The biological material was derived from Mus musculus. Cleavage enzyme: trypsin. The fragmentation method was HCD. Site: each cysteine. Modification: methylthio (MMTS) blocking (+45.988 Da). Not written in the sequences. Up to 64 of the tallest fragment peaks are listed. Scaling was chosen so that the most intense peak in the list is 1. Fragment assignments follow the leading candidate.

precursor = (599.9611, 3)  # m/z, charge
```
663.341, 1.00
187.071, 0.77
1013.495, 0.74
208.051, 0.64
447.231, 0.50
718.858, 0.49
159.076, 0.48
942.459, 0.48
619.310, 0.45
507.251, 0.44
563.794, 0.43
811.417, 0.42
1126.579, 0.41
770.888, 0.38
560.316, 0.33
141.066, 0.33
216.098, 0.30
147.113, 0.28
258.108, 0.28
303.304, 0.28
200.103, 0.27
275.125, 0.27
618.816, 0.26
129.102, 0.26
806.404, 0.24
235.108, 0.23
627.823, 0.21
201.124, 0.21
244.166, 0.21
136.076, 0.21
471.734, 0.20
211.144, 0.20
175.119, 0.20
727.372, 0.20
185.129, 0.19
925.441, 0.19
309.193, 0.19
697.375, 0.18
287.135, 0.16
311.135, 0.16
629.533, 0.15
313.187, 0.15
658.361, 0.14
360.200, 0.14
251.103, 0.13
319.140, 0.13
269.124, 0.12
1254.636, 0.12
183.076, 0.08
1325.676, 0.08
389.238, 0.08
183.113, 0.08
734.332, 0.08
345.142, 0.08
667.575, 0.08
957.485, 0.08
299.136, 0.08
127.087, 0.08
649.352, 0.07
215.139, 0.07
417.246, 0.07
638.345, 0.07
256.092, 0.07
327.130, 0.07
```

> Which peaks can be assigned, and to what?
663.341	y_12^2
187.071	b_2
1013.495	y_9
447.231	y_4
718.858	y_13-NH3^2
159.076	a_2
942.459	y_8
619.310	y_11-NH3^2
507.251	y_9^2
563.794	y_10^2
811.417	y_7
1126.579	y_10
770.888	y_14^2
560.316	y_5
216.098	SQ internal
258.108	b_3
200.103	QA internal
618.816	y_11-H2O^2
806.404	y_15^2
627.823	y_11^2
201.124	LS internal
471.734	y_8^2
175.119	y_1
727.372	y_13^2
185.129	LA internal
697.375	y_6
287.135	ASQ internal
313.187	AQL internal
360.200	y_3
269.124	ASQ-H2O internal
1254.636	y_11
1325.676	y_12
183.113	LS-H2O internal
345.142	b_4
327.130	b_4-H2O

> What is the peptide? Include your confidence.
ADASQAQLAMNHLSGQR
Estimated probability: 99%
Lower-ranked matches: none found

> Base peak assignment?
Assignment for m/z 663.341: y_12^2, i.e. the last 12 residues (AQLAMNHLSGQR), charge 2+.

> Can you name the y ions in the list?
y1, y3, y4, y5, y6, y7, y8, y9, y10, y11, y12, y13, y14 and y15.